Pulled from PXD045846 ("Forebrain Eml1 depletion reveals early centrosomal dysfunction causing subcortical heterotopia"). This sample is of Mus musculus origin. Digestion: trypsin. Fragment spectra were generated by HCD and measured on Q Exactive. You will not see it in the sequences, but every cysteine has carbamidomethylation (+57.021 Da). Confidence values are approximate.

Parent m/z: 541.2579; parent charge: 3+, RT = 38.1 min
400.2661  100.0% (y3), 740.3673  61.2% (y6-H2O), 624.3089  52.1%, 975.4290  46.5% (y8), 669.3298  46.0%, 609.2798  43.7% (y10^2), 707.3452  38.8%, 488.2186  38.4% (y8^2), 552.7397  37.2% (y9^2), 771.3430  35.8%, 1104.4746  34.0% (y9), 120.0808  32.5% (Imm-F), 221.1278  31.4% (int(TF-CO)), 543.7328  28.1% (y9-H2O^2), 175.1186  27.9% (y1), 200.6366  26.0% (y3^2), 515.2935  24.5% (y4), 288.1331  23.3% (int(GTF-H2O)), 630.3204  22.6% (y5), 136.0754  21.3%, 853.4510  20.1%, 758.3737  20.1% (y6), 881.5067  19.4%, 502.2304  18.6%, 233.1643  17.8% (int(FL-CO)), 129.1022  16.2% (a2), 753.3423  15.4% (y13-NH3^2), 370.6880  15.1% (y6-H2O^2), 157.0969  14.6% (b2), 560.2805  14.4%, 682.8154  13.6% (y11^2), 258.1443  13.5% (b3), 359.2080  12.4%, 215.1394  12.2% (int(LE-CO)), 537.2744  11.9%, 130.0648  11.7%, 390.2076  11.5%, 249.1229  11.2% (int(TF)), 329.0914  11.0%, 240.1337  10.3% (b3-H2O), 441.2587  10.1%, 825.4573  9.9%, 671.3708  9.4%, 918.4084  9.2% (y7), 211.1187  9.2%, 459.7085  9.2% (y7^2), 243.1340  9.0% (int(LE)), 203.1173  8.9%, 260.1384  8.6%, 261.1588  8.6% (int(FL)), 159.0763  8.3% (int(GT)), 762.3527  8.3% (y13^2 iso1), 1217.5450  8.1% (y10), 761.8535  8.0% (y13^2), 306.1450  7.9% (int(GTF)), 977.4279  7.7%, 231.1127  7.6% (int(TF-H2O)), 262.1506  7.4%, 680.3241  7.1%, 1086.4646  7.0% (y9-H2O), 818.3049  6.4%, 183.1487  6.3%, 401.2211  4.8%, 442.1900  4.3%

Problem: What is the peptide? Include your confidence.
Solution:
- VGTFLEGCQDDPKR | very strong, 99%

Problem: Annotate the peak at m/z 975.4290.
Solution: m/z 975.4290 is y8: the last 8 residues (GCQDDPKR), charge 1+.